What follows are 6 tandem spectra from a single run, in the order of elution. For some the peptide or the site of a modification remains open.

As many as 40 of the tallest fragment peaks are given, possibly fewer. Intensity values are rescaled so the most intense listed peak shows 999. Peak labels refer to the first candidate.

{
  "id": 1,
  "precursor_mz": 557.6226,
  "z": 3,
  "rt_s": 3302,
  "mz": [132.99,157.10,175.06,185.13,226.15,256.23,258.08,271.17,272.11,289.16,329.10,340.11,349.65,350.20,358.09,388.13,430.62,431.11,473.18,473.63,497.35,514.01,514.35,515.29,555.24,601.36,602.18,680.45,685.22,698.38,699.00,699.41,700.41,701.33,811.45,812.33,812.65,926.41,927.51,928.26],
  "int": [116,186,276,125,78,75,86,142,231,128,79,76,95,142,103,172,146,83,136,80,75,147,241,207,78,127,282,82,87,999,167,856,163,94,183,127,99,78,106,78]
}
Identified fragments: 132.99 -> a1, 157.10 -> y1-H2O, 175.06 -> y1, 271.17 -> b2-H2O, 272.11 -> b2-NH3, 289.16 -> b2, 349.65 -> y6 2+, 388.13 -> b3, 430.62 -> b7 2+, 497.35 -> y4-NH3, 514.35 -> y4, 601.36 -> y5, 680.45 -> y6-H2O, 698.38 -> y6, 811.45 -> y7, 926.41 -> y8
Top hit: C[Carbamidomethyl]KVNN[Deamidated]KDLPSPIER (0.45) / C[Carbamidomethyl]KVN[Deamidated]NKDLPSPIER (0.45)

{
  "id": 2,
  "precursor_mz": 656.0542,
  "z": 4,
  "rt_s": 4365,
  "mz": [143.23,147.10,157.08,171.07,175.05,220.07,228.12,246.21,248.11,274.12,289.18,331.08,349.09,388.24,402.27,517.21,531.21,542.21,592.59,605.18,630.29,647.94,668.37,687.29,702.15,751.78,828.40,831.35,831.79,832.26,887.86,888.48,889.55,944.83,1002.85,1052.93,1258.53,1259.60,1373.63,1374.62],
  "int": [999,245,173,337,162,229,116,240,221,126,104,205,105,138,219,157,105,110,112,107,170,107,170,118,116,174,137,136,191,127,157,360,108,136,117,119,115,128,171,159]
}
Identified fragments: 143.23 -> a2, 147.10 -> y1, 171.07 -> b2, 228.12 -> y2-H2O, 246.21 -> y2, 331.08 -> b3, 402.27 -> y4, 531.21 -> y5, 592.59 -> y15 3+, 668.37 -> y6, 687.29 -> y12 2+, 751.78 -> y13 2+, 828.40 -> y7, 831.35 -> y14 2+ or b15-H2O 2+, 887.86 -> y15 2+, 944.83 -> y16 2+, 1258.53 -> y11, 1373.63 -> y12, 1374.62 -> y12 iso1
Top hit: GIC[Carbamidomethyl]STTNILC[Carbamidomethyl]KN[Deamidated]GQMNC[Carbamidomethyl]HEGVVK (0.55) / GIC[Carbamidomethyl]STTNILC[Carbamidomethyl]KNGQMN[Deamidated]C[Carbamidomethyl]HEGVVK (0.30) / GIC[Carbamidomethyl]STTNILC[Carbamidomethyl]KNGQ[Deamidated]MNC[Carbamidomethyl]HEGVVK (0.10)

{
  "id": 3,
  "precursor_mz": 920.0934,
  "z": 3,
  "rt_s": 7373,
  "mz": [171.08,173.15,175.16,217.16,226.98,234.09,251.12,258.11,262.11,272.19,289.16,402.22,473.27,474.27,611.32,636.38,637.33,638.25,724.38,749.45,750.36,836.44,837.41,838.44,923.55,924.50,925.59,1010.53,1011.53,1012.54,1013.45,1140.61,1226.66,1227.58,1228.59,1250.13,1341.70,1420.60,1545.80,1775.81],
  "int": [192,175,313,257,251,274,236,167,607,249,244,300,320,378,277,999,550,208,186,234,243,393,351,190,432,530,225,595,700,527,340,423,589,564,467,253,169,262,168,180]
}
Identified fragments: 175.16 -> y1, 234.09 -> a2, 262.11 -> b2, 272.19 -> y2-NH3, 289.16 -> y2, 402.22 -> y3, 473.27 -> y4, 636.38 -> y5, 637.33 -> y5 iso1, 749.45 -> y6, 836.44 -> y7, 923.55 -> y8, 1010.53 -> y9, 1226.66 -> y11, 1227.58 -> y11 iso1
Top hit: TC[Carbamidomethyl]SASDIHIDN[Deamidated]GFLSESSSIYALNR (0.20) / TC[Carbamidomethyl]SASDIHIDNGFLSESSSIYALN[Deamidated]R (0.15)

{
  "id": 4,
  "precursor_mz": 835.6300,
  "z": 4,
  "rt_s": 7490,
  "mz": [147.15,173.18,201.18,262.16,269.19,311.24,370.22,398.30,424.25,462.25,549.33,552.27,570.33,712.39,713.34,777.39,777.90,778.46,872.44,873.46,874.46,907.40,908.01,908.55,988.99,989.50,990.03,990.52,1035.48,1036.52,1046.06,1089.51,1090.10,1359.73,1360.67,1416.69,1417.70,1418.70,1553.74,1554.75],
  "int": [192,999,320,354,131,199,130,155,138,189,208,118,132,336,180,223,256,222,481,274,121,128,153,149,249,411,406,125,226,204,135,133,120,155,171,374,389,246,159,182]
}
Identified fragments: 147.15 -> y1, 173.18 -> a2, 201.18 -> b2, 262.16 -> y2, 462.25 -> y4, 549.33 -> y5, 552.27 -> b6-H2O, 570.33 -> b6, 712.39 -> y6, 777.90 -> y13 2+, 872.44 -> y7, 873.46 -> y7 iso1, 908.01 -> y15 2+, 989.50 -> y16 2+, 1035.48 -> y8, 1046.06 -> y17 2+, 1089.51 -> y18 2+, 1360.67 -> y11, 1417.70 -> y12, 1418.70 -> y12 iso1, 1554.75 -> y13
Top hit: SLGPNTC[Carbamidomethyl]SSNGSSLYFIHGPN[Deamidated]LYC[Carbamidomethyl]YSSIDK (0.75) / SLGPNTC[Carbamidomethyl]SSN[Deamidated]GSSLYFIHGPNLYC[Carbamidomethyl]YSSIDK (0.10)

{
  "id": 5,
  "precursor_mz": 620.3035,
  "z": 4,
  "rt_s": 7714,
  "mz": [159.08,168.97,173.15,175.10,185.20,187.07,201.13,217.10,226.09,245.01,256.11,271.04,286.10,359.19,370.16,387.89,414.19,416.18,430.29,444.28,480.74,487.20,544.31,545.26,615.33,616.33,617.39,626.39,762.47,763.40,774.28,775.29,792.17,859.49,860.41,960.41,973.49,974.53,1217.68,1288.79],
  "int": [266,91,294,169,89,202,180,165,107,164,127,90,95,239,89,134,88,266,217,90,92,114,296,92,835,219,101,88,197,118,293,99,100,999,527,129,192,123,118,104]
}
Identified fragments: 159.08 -> a2, 175.10 -> y1, 187.07 -> b2, 359.19 -> y3 or b4, 416.18 -> y4, 430.29 -> y8 2+ or b5, 487.20 -> b6, 544.31 -> y5, 545.26 -> y5 iso1, 615.33 -> y6, 616.33 -> y6 iso1, 762.47 -> y7, 763.40 -> y7 iso1, 774.28 -> b9-H2O, 792.17 -> b9, 859.49 -> y8, 860.41 -> y8 iso1, 960.41 -> b11-H2O, 973.49 -> y9, 974.53 -> y9 iso1, 1217.68 -> y11
Top hit: VSN[Deamidated]GAGSMSVSLVADENPFAQGALR (0.50)

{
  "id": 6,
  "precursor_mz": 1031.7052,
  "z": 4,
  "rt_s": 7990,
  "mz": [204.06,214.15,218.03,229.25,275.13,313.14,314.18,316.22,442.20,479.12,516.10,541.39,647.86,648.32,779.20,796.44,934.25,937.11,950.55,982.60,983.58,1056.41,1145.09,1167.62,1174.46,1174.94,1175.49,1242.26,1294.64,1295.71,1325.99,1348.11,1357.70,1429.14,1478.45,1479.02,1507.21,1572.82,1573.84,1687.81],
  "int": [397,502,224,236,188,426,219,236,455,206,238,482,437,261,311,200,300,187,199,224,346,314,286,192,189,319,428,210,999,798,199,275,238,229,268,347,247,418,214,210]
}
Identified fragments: 214.15 -> b2, 275.13 -> y2, 313.14 -> b3, 442.20 -> b4, 541.39 -> b5, 647.86 -> y11 2+, 796.44 -> y6, 982.60 -> y7, 1056.41 -> b10, 1294.64 -> y11, 1295.71 -> y11 iso1, 1478.45 -> y26 2+
Top hit: VNVEVSAEDLLTC[Carbamidomethyl]C[Carbamidomethyl]GIQC[Carbamidomethyl]GDGC[Carbamidomethyl]N[Deamidated]GGYPSGAWSFWTKK (0.50) / VNVEVSAEDLLTC[Carbamidomethyl]C[Carbamidomethyl]GIQ[Deamidated]C[Carbamidomethyl]GDGC[Carbamidomethyl]NGGYPSGAWSFWTKK (0.05)

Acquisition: Species sampled: Mus musculus. Cleaved with trypsin. Expect fragment mass errors of up to 0.5 m/z.